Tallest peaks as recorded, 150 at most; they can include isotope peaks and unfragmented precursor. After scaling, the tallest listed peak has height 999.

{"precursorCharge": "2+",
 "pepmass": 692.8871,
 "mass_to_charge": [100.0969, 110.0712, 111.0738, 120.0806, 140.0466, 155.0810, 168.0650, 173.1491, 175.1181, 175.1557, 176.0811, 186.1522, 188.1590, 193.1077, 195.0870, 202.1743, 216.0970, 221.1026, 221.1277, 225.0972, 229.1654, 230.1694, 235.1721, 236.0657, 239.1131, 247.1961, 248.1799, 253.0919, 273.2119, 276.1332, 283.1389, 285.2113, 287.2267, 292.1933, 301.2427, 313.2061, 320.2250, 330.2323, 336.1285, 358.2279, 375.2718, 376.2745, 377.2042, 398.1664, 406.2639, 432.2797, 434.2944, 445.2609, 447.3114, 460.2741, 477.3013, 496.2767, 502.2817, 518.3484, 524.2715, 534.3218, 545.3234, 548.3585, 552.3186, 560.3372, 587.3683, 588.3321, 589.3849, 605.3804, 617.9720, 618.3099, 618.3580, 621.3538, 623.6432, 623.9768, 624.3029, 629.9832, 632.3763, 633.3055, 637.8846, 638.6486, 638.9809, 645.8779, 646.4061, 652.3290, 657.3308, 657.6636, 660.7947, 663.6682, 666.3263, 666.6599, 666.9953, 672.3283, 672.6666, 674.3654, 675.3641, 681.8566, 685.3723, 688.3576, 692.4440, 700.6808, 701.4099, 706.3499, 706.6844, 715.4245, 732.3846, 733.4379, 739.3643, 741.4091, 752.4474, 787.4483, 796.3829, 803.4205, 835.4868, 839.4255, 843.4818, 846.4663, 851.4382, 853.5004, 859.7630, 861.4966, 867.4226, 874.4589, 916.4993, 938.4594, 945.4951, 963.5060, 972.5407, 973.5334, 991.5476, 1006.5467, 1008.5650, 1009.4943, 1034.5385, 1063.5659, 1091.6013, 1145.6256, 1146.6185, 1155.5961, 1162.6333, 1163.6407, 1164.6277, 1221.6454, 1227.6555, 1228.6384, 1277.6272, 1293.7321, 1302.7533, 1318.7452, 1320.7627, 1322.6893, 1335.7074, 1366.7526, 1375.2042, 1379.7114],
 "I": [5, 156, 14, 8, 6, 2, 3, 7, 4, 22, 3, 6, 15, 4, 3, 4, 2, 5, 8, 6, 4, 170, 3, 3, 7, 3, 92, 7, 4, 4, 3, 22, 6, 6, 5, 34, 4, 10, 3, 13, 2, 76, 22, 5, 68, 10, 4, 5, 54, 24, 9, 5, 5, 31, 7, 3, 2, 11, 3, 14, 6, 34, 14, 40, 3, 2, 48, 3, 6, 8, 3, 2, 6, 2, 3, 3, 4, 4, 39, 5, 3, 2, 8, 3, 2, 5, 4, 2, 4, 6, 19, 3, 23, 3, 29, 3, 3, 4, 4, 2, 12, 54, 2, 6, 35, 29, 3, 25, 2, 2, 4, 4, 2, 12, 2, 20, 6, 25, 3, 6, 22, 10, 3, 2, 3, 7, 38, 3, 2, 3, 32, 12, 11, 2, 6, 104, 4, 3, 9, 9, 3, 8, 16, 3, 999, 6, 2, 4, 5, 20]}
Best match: (+229.16)-M(+15.99)FQSGAAAK(+229.16)
Probability correct: 0.90
PTMs: a TMT 6/10/11-plex tag on the N-terminus, oxidation on M1 and a TMT 6/10/11-plex tag on K9
Formula: C55[13C]8H103N13[15N]2O17S
Precursor error: +0.7 ppm
Bond coverage: 8 of 8
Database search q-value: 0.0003
Protein match: GP-PDE domain-containing protein (NEMVEDRAFT_v1g239570, A7RNE3)
Location: 257-265
Species: Nematostella vectensis
Neutral mass: 1383.760 Da
Stretches of unproven order: none
Ions assigned:
| m/z | ion |
|---|---|
| 376.2745 | y_1 +K(+229.16) |
| 447.3114 | y_2 +A |
| 518.3484 | y_3 +A |
| 589.3849 | y_4 +A |
| 646.4061 | y_5 +G |
| 733.4379 | y_6 +S |
| 861.4966 | y_7 +Q |
| 1008.5650 | y_8 +F |
| 377.2042 | b_1 +(+229.16)-M(+15.99) |
| 524.2715 | b_2 +F |
| 652.3290 | b_3 +Q |
| 739.3643 | b_4 +S |
| 796.3829 | b_5 +G |
| 867.4226 | b_6 +A |
| 938.4594 | b_7 +A |
| 1009.4943 | b_8 +A |
| 715.4245 | y_6-H2O |
| 843.4818 | y_7-H2O |
| 460.2741 | b_2-CH4SO |
| 588.3321 | b_3-CH4SO |
| 675.3641 | b_4-CH4SO |
| 732.3846 | b_5-CH4SO |
| 803.4205 | b_6-CH4SO |
| 874.4589 | b_7-CH4SO |
| 945.4951 | b_8-CH4SO |
| 496.2767 | a_2 |
| 839.4255 | a_6 |
| 120.0806 | immonium F |
| 230.1694 | intact tag |

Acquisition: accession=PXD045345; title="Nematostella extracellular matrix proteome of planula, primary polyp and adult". This sample is of Nematostella vectensis origin. Sample details: material: decellularized mesoglea (extracellular matrix). The protein sample was treated with trypsin for digestion. Measurements were performed with Q Exactive as the instrument.